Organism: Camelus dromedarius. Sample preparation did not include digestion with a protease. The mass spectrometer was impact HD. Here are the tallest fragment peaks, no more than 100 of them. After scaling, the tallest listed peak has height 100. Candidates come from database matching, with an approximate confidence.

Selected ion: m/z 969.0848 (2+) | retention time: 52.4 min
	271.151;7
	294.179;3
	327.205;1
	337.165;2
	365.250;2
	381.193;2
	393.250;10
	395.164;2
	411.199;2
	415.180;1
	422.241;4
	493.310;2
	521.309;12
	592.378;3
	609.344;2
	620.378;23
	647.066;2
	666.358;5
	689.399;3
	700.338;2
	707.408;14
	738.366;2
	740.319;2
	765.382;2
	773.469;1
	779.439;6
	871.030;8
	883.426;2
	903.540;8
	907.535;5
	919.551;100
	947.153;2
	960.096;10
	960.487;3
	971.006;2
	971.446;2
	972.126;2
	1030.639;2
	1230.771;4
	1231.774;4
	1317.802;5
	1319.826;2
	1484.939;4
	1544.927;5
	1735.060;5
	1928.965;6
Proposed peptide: VPPVQVSPLIKLGRYSAL - high
Formula: C91H153N23O23 | Precursor error: +2.1 ppm | Bond coverage: 14 of 17 | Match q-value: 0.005 | Source protein: ATP synthase F(0) complex subunit e, mitochondrial (Cadr_000002413, A0A5N4EFB2) | Protein positions: 2-19 | Measured neutral mass: 1936.155 Da
Labelled peaks: 294.179 = b(3), 327.205 = VQV internal, 393.250 = b(4), 422.241 = PPVQ internal, 521.309 = b(5), 609.344 = y(5), 620.378 = b(6), 666.358 = y(6), 689.399 = b(7)-H2O, 707.408 = b(7), 779.439 = y(7), 871.030 = y(16)++, 903.540 = b(17)++, 907.535 = y(8), 919.551 = y(17)++, 960.096 = prec-H2O++, 1030.639 = b(10), 1230.771 = y(11), 1231.774 = y(11) isotope, 1317.802 = y(12), 1484.939 = b(14), 1544.927 = y(14), 1735.060 = b(16)